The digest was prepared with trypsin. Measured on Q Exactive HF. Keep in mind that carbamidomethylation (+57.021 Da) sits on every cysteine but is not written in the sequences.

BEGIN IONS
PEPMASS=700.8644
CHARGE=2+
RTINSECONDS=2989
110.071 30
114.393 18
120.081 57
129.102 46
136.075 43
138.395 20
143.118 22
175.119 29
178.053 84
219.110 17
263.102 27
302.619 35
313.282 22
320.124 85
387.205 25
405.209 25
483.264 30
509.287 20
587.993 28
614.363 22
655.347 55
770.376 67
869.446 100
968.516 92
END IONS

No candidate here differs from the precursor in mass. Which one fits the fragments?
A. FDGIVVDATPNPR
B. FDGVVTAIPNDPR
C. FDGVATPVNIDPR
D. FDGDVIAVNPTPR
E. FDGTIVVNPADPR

FDGIVVDATPNPR, listed as A.

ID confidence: secure
Fragment annotation: 869.446: y8, 968.516: y9, 320.124: b3, 770.376: y7, 120.081: Imm-F, 655.347: y6, 483.264: y4, 175.119: y1, 263.102: b2